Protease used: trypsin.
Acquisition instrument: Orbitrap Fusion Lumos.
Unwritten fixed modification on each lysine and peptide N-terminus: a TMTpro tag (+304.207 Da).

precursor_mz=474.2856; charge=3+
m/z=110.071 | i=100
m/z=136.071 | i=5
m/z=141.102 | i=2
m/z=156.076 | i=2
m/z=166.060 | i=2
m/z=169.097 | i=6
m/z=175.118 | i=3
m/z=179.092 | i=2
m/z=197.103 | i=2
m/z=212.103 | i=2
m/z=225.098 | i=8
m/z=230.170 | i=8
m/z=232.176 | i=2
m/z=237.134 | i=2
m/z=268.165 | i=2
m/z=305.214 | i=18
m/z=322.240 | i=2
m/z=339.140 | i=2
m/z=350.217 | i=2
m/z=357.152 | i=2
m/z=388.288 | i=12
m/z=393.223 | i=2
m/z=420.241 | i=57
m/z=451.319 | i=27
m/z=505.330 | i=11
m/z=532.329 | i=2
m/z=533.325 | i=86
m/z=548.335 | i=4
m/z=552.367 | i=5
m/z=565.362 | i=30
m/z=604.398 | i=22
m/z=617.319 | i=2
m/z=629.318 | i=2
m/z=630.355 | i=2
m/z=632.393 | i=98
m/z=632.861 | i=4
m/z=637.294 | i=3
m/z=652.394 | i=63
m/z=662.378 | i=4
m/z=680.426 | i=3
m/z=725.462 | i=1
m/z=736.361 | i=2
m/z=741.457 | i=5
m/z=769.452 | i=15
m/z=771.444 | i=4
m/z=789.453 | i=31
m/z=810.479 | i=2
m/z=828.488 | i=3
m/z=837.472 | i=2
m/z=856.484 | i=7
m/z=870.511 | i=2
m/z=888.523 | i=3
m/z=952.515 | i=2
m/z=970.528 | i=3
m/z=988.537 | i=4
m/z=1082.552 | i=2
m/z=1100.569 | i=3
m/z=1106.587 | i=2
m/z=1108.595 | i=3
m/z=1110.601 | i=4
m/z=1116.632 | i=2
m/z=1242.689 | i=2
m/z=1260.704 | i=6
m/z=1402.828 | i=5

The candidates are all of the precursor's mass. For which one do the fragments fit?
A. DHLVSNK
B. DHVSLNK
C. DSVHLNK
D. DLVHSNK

Chosen: D (DLVHSNK). Compare the matched b and y ions: 7 for A, 5 for B, 5 for C and 11 for D.

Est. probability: 0.99
Labelled peaks:
ion	m/z
y1+ +K	451.32
y2+ +N	565.36
y3+ +S	652.39
y4+ +H	789.45
y5+ +V	888.52
b1+ +D	420.24
b2+ +L	533.33
b3+ +V	632.39
b4+ +H	769.45
b5+ +S	856.48
b6+ +N	970.53
y2-NH3+	548.34
y4-H2O+	771.44
y5-H2O+	870.51
b6-H2O+	952.52
a2+	505.33
a3+	604.40
a4+	741.46
a5+	828.49
internal-HS-CO	197.10
internal-HS	225.10
internal-VH	237.13
internal-HSN	339.14
internal-LVH	350.22
immonium H	110.07
cleaved tag	305.21